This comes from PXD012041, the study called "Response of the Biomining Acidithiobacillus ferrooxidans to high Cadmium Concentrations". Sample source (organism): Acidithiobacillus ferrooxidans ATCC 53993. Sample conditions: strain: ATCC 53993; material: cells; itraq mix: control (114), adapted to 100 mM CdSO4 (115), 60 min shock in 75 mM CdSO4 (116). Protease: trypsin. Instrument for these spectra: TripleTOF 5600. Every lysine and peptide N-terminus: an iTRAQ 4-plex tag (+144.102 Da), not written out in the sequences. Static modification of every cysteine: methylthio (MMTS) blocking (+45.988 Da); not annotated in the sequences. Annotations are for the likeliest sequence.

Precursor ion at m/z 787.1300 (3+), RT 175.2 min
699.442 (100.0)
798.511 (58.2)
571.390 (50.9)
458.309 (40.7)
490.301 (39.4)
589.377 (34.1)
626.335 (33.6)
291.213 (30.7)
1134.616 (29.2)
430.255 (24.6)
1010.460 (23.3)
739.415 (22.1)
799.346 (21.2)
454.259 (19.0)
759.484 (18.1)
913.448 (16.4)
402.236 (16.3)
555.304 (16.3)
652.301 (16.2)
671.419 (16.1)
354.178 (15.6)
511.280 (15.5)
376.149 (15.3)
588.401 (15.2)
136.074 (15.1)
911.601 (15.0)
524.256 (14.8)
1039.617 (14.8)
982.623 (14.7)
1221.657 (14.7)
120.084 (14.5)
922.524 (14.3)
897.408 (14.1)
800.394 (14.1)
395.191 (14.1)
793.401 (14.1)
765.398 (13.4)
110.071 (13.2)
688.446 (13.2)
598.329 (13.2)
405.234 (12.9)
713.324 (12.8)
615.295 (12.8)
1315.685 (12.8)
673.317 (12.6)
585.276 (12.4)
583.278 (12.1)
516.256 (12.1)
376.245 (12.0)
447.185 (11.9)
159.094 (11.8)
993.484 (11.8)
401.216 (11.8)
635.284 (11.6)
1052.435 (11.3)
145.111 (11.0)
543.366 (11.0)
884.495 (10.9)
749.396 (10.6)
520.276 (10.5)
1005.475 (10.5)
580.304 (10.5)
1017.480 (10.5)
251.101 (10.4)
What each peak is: y1 291.213, y3 490.301, y4 589.377, y5 688.446, y6 759.484, y7 922.524, y9 1134.616, y10 1221.657, b3 458.309, b4 571.390, b5 699.442, b6 798.511, b7 911.601, b8 982.623, y5-NH3 671.419, internal PDY 376.149, internal PDYA 447.185, Imm-Y 136.074
Candidate: VTLLQVLAGVSPDYAVVAQK
Posterior probability: 0.99
Competing matches: n/a
PTMs: only the fixed ones; Formula: C103[13C]6H183N25[15N]2O30; Calculated mass: 2358.3766 Da; Share of listed intensity explained: 45%; Bond coverage: 14 of 19; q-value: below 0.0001; Protein match: Class I SAM-dependent methyltransferase (DN052_11165, A0A2W1K2Z3); Residues: 198-217; Organism: Acidithiobacillus ferrooxidans